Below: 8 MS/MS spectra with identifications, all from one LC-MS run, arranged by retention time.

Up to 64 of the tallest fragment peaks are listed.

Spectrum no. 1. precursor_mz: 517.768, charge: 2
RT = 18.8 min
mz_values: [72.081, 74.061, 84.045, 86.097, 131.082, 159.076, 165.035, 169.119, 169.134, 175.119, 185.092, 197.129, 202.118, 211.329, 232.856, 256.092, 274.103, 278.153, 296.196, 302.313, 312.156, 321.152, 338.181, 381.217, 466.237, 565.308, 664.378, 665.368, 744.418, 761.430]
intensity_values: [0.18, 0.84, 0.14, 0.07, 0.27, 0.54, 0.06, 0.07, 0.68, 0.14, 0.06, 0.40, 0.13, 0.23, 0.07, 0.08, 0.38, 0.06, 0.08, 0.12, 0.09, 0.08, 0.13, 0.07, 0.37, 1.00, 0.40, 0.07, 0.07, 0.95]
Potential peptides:
1. TGDPVVQYR [99%]
Ions assigned: 175.12 y1 | 338.18 y2 | 466.24 y3 | 565.31 y4 | 664.38 y5 | 761.43 y6 | 381.22 y6++ | 159.08 b2 | 274.10 b3 | 321.15 y2-NH3 | 256.09 b3-H2O | 74.06 a1 | 131.08 a2 | 169.13 int. PV-CO | 197.13 int. PV | 296.20 int. PVV | 312.16 int. DPV | 72.08 V immonium | 84.05 Q-NH3 immonium

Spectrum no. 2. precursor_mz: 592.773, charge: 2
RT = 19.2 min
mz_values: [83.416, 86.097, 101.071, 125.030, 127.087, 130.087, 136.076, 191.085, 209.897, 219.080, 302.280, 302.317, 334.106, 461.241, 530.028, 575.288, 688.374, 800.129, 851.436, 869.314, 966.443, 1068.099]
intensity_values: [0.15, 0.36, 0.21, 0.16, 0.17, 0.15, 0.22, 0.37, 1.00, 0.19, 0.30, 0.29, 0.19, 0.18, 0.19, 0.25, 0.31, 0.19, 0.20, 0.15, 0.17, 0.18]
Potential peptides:
1. M(+15.99)ADYLNATNR [99%]
Ions assigned: 461.24 y4 | 575.29 y5 | 688.37 y6 | 851.44 y7 | 219.08 b2 | 334.11 b3 | 191.09 a2 | 86.10 L/I immonium | 136.08 Y immonium

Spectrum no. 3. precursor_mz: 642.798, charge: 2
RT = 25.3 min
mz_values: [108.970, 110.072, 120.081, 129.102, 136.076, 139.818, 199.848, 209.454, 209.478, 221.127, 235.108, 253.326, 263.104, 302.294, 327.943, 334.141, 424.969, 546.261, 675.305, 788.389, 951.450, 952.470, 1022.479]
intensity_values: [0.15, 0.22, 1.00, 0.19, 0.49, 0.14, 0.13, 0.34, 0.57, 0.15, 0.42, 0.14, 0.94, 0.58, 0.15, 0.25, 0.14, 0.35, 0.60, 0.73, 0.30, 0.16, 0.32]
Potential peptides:
1. FDAYLEQENR [99%]
Ions assigned: 546.26 y4 | 675.31 y5 | 788.39 y6 | 951.45 y7 | 1022.48 y8 | 263.10 b2 | 334.14 b3 | 235.11 a2 | 120.08 F immonium | 136.08 Y immonium

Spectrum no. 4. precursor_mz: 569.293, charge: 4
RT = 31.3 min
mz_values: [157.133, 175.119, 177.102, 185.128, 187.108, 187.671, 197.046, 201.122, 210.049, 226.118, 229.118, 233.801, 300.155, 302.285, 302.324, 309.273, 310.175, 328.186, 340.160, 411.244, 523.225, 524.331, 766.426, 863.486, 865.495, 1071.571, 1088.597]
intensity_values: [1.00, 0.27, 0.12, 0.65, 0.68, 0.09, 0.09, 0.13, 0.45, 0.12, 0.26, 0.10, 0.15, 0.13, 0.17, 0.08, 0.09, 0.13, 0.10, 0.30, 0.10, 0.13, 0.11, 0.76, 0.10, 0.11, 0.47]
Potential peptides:
1. LALDVFNEHM(+15.99)PQPNQIHVR [90%]
Ions assigned: 175.12 y1 | 411.24 y3 | 524.33 y4 | 766.43 y6 | 863.49 y7 | 1088.60 y9 | 185.13 b2 | 1071.57 y9-NH3 | 157.13 a2 | 201.12 int. LD-CO | 226.12 int. PQ | 229.12 int. LD | 300.16 int. ALD | 328.19 int. LDV | 340.16 int. QPN

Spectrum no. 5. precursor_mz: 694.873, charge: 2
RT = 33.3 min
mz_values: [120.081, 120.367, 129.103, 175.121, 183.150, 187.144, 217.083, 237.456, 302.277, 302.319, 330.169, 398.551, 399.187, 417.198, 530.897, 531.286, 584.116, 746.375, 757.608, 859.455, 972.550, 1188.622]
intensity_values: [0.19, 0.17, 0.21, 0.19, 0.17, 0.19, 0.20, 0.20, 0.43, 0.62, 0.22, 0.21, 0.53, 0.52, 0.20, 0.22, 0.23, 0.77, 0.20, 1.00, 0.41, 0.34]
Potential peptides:
1. ISDTIISQLNER [99%]
Ions assigned: 175.12 y1 | 531.29 y4 | 746.38 y6 | 859.46 y7 | 972.55 y8 | 1188.62 y10 | 417.20 b4 | 399.19 b4-H2O | 217.08 int. DT

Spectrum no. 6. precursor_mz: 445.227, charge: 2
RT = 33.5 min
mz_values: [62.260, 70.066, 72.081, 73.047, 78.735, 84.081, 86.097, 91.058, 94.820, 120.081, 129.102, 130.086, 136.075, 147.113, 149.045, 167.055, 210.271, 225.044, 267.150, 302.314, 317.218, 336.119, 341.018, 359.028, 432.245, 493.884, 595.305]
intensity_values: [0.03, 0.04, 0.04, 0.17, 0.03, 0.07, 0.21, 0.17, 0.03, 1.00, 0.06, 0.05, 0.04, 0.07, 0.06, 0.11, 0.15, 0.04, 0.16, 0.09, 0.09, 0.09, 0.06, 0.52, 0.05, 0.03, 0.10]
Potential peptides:
1. FFYDGLK [95%]
Ions assigned: 147.11 y1 | 317.22 y3 | 432.25 y4 | 595.31 y5 | 129.10 y1-H2O | 130.09 y1-NH3 | 267.15 a2 | 336.12 int. YDG | 84.08 K-NH3 immonium | 86.10 L/I immonium | 120.08 F immonium | 136.08 Y immonium

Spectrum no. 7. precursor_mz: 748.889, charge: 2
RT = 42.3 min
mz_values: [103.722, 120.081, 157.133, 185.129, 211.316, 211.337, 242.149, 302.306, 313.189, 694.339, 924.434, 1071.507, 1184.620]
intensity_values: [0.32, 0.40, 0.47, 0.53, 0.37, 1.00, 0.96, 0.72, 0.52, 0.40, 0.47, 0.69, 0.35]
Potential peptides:
1. ALGALFTENEIYR [99%]
Ions assigned: 694.34 y5 | 924.43 y7 | 1071.51 y8 | 185.13 b2 | 242.15 b3 | 313.19 b4 | 157.13 a2 | 120.08 F immonium

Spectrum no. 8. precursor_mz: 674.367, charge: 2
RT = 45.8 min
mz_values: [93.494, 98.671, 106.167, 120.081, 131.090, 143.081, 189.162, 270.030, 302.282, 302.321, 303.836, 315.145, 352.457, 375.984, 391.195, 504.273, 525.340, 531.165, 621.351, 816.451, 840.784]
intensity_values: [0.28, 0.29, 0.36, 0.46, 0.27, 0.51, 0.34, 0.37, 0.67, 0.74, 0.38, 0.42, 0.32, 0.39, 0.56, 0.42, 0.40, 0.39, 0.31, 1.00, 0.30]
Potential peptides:
1. AAEFIAQLISER [90%]
Ions assigned: 391.20 y3 | 504.27 y4 | 816.45 y7 | 143.08 b2 | 120.08 F immonium

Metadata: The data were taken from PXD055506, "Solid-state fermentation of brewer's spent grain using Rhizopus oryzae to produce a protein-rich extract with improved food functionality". Organisms in this study: Hordeum vulgare and Rhizopus arrhizus. Brewer's spent grain, a brewing side stream, was fermented in solid state with the edible fungus Rhizopus oryzae to make a protein-rich extract for food use. Proteomics characterised the protein composition of raw and fermented spent grain and of protein extracts made from fermented and non-fermented grain, including different fermentation times. Proteins extracted in iST PreOmics Lyse buffer with focused ultrasonication, digested with the iST PreOmics kit; LC-MS/MS on a Q Exactive HF. Experimental condition: treatment: solid-state fermentation with Rhizopus oryzae; material: brewer's spent grain. Digestion enzyme: trypsin. Spectra were acquired by HCD fragmentation; the instrument was Q Exactive HF.